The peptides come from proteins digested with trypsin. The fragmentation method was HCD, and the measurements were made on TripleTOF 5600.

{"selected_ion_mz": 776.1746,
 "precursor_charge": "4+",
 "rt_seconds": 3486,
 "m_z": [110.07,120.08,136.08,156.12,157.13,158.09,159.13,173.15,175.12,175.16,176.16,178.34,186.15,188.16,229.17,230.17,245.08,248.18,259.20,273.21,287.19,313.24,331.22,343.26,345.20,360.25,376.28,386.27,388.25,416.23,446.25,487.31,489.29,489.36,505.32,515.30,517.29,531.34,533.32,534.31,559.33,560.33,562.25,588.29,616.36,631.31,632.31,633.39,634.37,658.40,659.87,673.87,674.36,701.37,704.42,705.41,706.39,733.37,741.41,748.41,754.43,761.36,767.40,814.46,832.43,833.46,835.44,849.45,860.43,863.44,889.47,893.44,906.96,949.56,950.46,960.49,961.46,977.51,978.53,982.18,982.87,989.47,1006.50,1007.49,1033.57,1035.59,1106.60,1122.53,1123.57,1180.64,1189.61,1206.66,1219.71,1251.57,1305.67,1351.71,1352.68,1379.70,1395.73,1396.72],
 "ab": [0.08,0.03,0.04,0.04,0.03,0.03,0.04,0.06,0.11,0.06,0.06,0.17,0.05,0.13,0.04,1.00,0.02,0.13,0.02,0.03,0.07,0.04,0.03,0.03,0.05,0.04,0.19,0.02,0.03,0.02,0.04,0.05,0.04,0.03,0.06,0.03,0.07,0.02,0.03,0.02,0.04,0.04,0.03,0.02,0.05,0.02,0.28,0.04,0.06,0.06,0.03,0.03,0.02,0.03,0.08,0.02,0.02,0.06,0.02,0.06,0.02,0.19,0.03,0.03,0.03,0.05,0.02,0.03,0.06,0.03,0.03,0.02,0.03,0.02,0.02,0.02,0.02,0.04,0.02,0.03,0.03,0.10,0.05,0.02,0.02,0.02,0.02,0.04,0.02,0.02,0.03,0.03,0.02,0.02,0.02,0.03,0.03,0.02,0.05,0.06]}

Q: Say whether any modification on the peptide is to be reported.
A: Yes, a TMT 6/10/11-plex tag on the N-terminus, a TMT 6/10/11-plex tag on K8, a TMT 6/10/11-plex tag on K14 and a TMT 6/10/11-plex tag on K19.

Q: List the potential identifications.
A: {"(tmt)-GTEDEVEK(tmt)YSESVK(tmt)EAQEK(tmt)": "99%"}

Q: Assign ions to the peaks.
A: imm(Y) (136.08) | intact tag (230.17) | a(1) (259.20) | b(1) (287.19) | a(2) (360.25) | y(1) (376.28) | b(2) (388.25) | y(2)-H2O (487.31) | a(3) (489.29) | y(2) (505.32) | b(3) (517.29) | y(3)-NH3 (616.36) | b(4) (632.31) | y(3) (633.39) | b(8)++ (673.87) | y(4) (704.42) | a(5) (733.37) | b(5) (761.36) | a(6) (832.43) | y(5) (833.46) | b(6) (860.43) | b(11)++ (863.44) | b(12)++ (906.96) | b(7) (989.47)

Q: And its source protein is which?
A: Tropomyosin beta chain (TPM2, P07951), residues 52 to 70.

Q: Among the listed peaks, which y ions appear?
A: y1, y2, y3, y4 and y5.

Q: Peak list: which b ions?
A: b1, b2, b3, b4, b5, b6, b7, b8, b11 and b12.